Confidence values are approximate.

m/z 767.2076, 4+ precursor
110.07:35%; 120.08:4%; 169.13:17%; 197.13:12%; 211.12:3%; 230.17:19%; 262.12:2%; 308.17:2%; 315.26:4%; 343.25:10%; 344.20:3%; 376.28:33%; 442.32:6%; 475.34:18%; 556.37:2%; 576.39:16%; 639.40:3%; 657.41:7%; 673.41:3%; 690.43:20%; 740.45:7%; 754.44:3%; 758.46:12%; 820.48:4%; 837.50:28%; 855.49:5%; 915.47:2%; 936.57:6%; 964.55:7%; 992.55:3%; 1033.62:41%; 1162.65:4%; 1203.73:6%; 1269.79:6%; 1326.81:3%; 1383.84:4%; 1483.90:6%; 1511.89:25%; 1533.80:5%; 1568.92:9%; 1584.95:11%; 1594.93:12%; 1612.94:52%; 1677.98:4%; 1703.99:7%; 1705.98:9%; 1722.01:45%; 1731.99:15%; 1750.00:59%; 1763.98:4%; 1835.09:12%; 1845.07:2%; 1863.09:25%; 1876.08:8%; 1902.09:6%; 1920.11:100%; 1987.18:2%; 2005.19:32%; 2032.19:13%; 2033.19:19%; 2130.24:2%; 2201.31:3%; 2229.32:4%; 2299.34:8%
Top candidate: (+229.16)-LVGGTTPGK(+229.16)GGQTHLGLPVFNTVK(+229.16), probability 99%
Modifications: a TMT 6/10/11-plex tag on the N-terminus, a TMT 6/10/11-plex tag on K9 and a TMT 6/10/11-plex tag on K24; Calculated mass: 3064.8006 Da; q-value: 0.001; Protein match: Succinate--CoA ligase [ADP/GDP-forming] subunit alpha, mitochondrial (SUCLG1, P53597); Position in protein: 82-105
Ions assigned:
| m/z | ion |
|---|---|
| 110.07 | imm(H) |
| 120.08 | imm(F) |
| 169.13 | internal PV-CO |
| 197.13 | internal PV |
| 230.17 | cleaved tag |
| 262.12 | internal FN |
| 308.17 | internal HLG |
| 315.26 | a1 |
| 343.25 | b1 |
| 344.20 | internal PVF |
| 376.28 | y1 |
| 442.32 | b2 |
| 475.34 | y2 |
| 556.37 | b4 |
| 576.39 | y3 |
| 639.40 | b5-H2O |
| 657.41 | b5 |
| 673.41 | y4-NH3 |
| 690.43 | y4 |
| 740.45 | b6-H2O |
| 754.44 | internal PGK(+229.16)GGQ |
| 758.46 | b6 |
| 820.48 | y5-NH3 |
| 837.50 | y5 |
| 936.57 | y6 |
| 1033.62 | y7 |
| 1203.73 | y9 |
| 1269.79 | b9 |
| 1326.81 | b10 |
| 1383.84 | b11 |
| 1483.90 | a12 |
| 1511.89 | b12 |
| 1584.95 | a13 |
| 1594.93 | b13-H2O |
| 1612.94 | b13 |
| 1722.01 | a14 |
| 1731.99 | b14-H2O |
| 1750.00 | b14 |
| 1835.09 | a15 |
| 1845.07 | b15-H2O |
| 1863.09 | b15 |
| 1902.09 | b16-H2O |
| 1920.11 | b16 |
| 2005.19 | a17 |
| 2033.19 | b17 |
| 2130.24 | b18 |
| 2201.31 | a19 |
| 2229.32 | b19 |

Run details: Organism: Homo sapiens. The sample: material: esophageal biopsy; multiplexed: Barrett's esophagus, paired adjacent normal and non-Barrett's control biopsies. The digest was prepared with trypsin. The instrument used was Q Exactive HF-X. These are deconvoluted peaks, so an ion of higher charge, the precursor included, can appear at its 1+ m/z.